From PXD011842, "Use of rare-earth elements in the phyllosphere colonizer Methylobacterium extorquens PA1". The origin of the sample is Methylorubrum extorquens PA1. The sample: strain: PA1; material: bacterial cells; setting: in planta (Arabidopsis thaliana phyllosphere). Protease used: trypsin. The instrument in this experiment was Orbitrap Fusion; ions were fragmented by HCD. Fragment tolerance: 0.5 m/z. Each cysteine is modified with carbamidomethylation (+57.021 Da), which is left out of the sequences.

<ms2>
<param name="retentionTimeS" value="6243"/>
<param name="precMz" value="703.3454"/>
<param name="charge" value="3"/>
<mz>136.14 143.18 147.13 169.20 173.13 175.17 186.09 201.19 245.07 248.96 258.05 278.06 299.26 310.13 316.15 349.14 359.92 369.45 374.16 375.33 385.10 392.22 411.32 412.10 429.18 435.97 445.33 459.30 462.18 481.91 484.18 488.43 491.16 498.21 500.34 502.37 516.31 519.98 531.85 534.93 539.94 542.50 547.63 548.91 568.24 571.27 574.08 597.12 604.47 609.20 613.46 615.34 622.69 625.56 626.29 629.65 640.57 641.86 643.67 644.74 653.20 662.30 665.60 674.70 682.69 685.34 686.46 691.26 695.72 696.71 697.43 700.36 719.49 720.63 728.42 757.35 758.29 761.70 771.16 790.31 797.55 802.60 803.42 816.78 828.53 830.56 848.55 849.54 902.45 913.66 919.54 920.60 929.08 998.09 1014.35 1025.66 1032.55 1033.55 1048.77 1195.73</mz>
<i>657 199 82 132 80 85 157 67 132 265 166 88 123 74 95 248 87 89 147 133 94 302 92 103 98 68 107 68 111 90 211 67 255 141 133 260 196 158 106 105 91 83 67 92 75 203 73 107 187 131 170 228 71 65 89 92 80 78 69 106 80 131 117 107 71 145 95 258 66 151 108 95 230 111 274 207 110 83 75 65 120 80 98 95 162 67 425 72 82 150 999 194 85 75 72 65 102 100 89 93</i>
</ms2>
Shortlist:
1. AADEDLIGQYIAEDLVNMK | 99%
Modifications: none
Molecular formula: C91H146N22O33S
Precursor error: +0.0 ppm
Bond coverage: 11 of 18
From protein: DNA-directed RNA polymerase subunit beta (rpoB, A9W8N8)
Location: 295-313
Protein's organism: Methylorubrum extorquens
Stretches of unproven order: D3-L6, G8-Q9, L15-V16, N17-M18
Fragment ions:
919.54	y8
136.14	imm Y
848.55	y7
392.22	y3
728.42	b7
719.49	y6
615.34	b6
143.18	b2
920.60	y8 iso1
604.47	y5
720.63	y6 iso1
697.43	parent-H2O 3+
1032.55	y9
1195.73	y10
147.13	y1
849.54	y7 iso1
830.56	y7-H2O